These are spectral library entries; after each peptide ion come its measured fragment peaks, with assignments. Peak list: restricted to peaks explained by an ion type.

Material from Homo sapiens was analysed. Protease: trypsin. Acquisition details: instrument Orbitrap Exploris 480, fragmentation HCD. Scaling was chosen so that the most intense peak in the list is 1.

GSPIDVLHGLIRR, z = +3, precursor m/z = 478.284
(145.060 0.189) (b2)|(175.118 0.714) (y1)|(376.236 0.165) (y6(2+))|(430.265 0.215) (y11(3+))|(432.781 0.170) (y7(2+))
(482.310 0.441) (y8(2+))|(531.317 0.186) (y9-17(2+))|(539.823 1.000) (y9(2+))|(596.369 0.697) (y10(2+))|(644.893 0.396) (y11(2+))
Certainty: confident

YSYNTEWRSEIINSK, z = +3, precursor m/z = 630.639
(129.102 0.108) (y1-18)|(130.086 0.038) (y1-17)|(136.076 1.000) (imm. Y)|(147.113 0.078) (y1)|(202.083 0.015) (int. NS)
(216.095 0.016) (int. NT)|(216.134 0.033) (y2-18)|(223.108 0.242) (a2)|(233.092 0.028) (b2-18)|(234.144 0.135) (y2)
(251.102 0.098) (b2)|(278.114 0.026) (int. YN)|(330.173 0.022) (y3-18)|(331.162 0.043) (y3-17)|(348.187 0.101) (y3)
(396.154 0.016) (b3-18)|(461.271 0.047) (y4)|(566.809 0.052) (y9(2+))|(574.352 0.022) (y5)|(681.851 0.065) (y11(2+))
(729.866 0.019) (y12-18(2+))|(730.362 0.040) (y12-17(2+))|(738.874 0.092) (y12(2+))|(790.426 0.021) (y7)|(811.406 0.019) (y13-18(2+))
(811.891 0.034) (y13-17(2+))|(820.405 0.135) (y13(2+))|(854.923 0.032) (y14-18(2+))|(855.410 0.053) (y14-17(2+))|(863.922 0.146) (y14(2+))
(1132.607 0.024) (y9)
Certainty: confident